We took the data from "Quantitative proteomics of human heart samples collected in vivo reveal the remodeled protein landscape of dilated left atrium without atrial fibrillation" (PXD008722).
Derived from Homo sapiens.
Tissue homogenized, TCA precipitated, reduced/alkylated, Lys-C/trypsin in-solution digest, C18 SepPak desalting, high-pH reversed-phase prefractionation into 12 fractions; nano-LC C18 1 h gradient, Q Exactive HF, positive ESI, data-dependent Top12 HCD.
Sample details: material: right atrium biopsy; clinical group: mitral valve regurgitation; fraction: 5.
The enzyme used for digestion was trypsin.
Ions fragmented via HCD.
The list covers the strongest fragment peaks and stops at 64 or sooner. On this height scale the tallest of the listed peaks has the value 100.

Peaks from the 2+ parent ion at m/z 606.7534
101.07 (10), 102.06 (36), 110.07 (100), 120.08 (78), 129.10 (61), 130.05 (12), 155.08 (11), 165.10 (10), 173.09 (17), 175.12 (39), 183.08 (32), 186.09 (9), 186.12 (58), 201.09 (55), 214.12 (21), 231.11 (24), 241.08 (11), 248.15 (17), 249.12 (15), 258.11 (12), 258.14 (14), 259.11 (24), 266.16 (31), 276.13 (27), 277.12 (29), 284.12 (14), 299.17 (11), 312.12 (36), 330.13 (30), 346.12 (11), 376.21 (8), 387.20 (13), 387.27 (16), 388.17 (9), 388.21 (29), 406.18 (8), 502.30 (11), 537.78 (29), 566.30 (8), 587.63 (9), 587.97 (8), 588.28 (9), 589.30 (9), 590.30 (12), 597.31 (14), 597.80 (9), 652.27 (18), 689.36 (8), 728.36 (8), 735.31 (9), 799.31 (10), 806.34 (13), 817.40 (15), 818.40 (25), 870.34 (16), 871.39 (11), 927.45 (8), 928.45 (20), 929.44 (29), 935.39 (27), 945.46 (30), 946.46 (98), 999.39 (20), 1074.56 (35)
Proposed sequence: NVEAM(+15.99)SGM(+15.99)EGR - 0.90
Modified residues: oxidation on M5 and oxidation on M8
Elemental formula: C45H77N15O20S2
Matched intensity: 18%
Source protein: Troponin I, slow skeletal muscle (TNNI1, P19237)
Species: Homo sapiens
Measured neutral mass: 1211.492 Da
Order not fixed by the main ion series: N1-V2, S6-G10
Peak identities: [(175.12, "y1"), (652.27, "y6"), (799.31, "y7"), (870.34, "y8"), (999.39, "y9"), (214.12, "b2"), (735.31, "y7-CH4SO"), (806.34, "y8-CH4SO"), (935.39, "y9-CH4SO"), (186.12, "a2"), (102.06, "imm(E)")]
Probable co-eluting peptide: HKQEADDIVR [z=2] - b2 266.16, y3 387.27, y4 502.30, y7 817.40, y8 945.46